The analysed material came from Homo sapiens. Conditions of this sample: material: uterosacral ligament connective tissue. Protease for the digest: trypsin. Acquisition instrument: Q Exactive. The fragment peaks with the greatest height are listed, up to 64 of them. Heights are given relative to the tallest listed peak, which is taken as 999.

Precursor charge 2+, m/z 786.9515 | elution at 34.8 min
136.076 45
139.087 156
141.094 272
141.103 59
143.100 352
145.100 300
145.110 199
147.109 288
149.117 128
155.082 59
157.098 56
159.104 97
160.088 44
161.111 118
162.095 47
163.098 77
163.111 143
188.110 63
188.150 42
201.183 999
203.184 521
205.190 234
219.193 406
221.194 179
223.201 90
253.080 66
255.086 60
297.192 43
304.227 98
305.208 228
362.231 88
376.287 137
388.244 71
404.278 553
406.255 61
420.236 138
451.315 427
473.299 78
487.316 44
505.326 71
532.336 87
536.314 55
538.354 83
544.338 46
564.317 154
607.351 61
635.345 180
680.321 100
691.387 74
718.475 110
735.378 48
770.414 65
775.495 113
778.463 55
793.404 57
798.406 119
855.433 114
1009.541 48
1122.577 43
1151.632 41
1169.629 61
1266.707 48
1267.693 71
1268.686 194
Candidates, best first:
  (itraq8)-VC(cam)AYGPGLK(itraq8), 0.99
Calculated monoisotopic mass: 1571.8955 Da | Precursor mass error: -4.5 ppm | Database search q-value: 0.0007 | Stretches of unproven order: P6-L8
Matched peaks:
136.076 45 Y immonium
139.087 156 none
141.094 272 none
141.103 59 none
143.100 352 none
145.100 300 none
145.110 199 none
147.109 288 none
149.117 128 none
155.082 59 none
157.098 56 none
159.104 97 none
160.088 44 none
161.111 118 none
162.095 47 none
163.098 77 none
163.111 143 none
188.110 63 none
188.150 42 none
201.183 999 none
203.184 521 none
205.190 234 none
219.193 406 none
221.194 179 none
223.201 90 none
253.080 66 none
255.086 60 none
297.192 43 none
304.227 98 none
305.208 228 none
362.231 88 none
376.287 137 a1
388.244 71 none
404.278 553 b1
406.255 61 none
420.236 138 none
451.315 427 y1
473.299 78 none
487.316 44 none
505.326 71 none
532.336 87 none
536.314 55 a2
538.354 83 none
544.338 46 none
564.317 154 b2
607.351 61 a3
635.345 180 b3
680.321 100 none
691.387 74 none
718.475 110 y4
735.378 48 none
770.414 65 a4
775.495 113 y5
778.463 55 none
793.404 57 none
798.406 119 b4
855.433 114 b5
1009.541 48 none
1122.577 43 b8
1151.632 41 none
1169.629 61 y8
1266.707 48 none
1267.693 71 none
1268.686 194 none